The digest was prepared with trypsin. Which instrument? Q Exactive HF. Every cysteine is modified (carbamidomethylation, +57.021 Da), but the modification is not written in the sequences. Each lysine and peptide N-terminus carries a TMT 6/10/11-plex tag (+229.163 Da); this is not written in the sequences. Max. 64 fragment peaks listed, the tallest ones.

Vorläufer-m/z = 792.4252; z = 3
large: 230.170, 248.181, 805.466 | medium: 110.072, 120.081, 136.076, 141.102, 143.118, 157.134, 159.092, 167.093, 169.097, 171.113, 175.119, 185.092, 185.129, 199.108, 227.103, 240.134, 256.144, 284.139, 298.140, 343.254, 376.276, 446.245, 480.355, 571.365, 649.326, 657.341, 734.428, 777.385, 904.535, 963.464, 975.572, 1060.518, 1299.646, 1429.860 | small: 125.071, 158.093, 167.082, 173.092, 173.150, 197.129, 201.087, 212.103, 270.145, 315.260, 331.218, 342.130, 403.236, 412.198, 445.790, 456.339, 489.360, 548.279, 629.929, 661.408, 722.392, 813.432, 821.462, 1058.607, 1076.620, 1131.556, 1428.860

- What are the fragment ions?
  * 175.119 = y(1) +R
* 548.279 = y(5)
* 649.326 = y(6) +T
* 777.385 = y(7) +Q
* 963.464 = y(8) +W
* 1060.518 = y(9) +P
* 1131.556 = y(10) +A
* 1299.646 = y(12) +PA
* 343.254 = b(1) +I
* 456.339 = b(2) +I
* 571.365 = b(3) +D
* 734.428 = b(4) +Y
* 805.466 = b(5) +A
* 904.535 = b(6) +V
* 975.572 = b(7) +A
* 1076.620 = b(8) +T
* 158.093 = y(1)-NH3
* 1058.607 = b(8)-H2O
* 315.260 = a(1)
* 141.102 = int PA-CO
* 143.118 = int AV-CO
* 169.097 = int PA
* 171.113 = int AV
* 173.092 = int AT
* 199.108 = int TP
* 240.134 = int PAA
* 256.144 = int PW-CO
* 270.145 = int ATP
* 284.139 = int PW
* 412.198 = int PWQ
* 136.076 = immonium Y
* 159.092 = immonium W
* 230.170 = cleaved tag

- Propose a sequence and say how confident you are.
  {"IIDYAVATPAAPWQTTSNAR": 0.99}

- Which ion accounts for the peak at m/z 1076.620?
  m/z 1076.620 = b(8); the first 8 residues (IIDYAVAT), charge 1+.

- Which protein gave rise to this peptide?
  Prepilin-type N-terminal cleavage/methylation domain-containing protein (SEA0045, Q8GIS7), residues 121 to 140.

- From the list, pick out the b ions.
  b1, b2, b3, b4, b5, b6, b7 and b8.